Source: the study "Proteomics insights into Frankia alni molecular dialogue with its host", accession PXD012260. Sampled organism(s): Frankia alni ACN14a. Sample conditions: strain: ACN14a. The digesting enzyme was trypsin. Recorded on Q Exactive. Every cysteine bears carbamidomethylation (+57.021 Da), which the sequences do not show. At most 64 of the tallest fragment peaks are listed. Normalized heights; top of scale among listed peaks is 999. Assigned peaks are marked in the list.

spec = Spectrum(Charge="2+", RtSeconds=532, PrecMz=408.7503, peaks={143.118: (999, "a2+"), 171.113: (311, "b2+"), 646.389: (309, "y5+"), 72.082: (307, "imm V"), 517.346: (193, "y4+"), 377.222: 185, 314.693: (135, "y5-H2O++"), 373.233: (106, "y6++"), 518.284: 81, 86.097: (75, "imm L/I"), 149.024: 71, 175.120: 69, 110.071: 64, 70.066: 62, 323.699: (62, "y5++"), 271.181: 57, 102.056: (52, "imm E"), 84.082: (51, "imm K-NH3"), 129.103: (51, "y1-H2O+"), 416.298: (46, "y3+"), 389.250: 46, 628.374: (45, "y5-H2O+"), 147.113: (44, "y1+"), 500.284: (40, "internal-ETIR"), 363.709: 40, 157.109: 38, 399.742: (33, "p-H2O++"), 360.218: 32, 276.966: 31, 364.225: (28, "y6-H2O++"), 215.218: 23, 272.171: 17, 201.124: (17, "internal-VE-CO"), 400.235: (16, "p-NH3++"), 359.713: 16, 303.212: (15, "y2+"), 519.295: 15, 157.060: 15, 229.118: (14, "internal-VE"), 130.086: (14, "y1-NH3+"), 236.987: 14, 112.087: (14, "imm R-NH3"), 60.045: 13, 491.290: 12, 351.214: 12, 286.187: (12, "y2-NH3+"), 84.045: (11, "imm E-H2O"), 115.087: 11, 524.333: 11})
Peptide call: AVETIRK
Estimated probability: 0.99
Elemental formula: C35H65N11O11; Monoisotopic mass: 815.4865 Da; Precursor mass error: -0.6 ppm; Backbone bonds with an ion: 6 of 6; Protein match: Electron transfer flavoprotein subunit beta (fixA, Q0RDG6); Protein's organism: Frankia alni; Neutral mass: 815.486 Da; Stretches of unproven order: none